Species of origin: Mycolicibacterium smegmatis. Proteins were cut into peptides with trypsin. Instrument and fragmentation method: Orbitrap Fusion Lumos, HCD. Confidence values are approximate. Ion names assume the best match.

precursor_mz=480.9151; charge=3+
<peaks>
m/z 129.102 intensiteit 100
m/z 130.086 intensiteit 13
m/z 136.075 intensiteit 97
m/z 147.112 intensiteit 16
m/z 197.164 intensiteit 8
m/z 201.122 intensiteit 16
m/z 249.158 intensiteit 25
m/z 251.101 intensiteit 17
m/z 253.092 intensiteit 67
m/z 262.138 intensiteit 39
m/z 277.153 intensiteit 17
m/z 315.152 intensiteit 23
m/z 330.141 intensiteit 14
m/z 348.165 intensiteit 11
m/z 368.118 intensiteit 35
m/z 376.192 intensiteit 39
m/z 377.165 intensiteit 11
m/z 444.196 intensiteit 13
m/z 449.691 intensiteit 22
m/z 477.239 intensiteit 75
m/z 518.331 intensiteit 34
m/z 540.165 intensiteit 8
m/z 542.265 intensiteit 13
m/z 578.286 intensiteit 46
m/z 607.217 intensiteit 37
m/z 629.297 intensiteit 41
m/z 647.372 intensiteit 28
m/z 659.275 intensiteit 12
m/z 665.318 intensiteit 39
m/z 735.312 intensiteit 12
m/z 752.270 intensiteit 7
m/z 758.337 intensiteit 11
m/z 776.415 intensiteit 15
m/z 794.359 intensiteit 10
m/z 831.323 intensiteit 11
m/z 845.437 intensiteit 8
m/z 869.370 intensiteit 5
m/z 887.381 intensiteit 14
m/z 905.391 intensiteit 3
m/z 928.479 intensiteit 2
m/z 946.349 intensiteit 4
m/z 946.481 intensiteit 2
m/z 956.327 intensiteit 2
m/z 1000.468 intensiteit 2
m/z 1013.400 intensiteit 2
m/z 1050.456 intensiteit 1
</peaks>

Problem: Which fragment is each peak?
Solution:
136.075: imm. Y
376.192: y3
477.239: y4
518.331: b4
578.286: y5
647.372: b5
665.318: y6
776.415: b6
794.359: y7
845.437: b7-H2O
905.391: y8-H2O
946.481: b8-H2O

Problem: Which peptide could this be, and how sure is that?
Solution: KLYIEESTTNSR
Match confidence: almost certain, 99%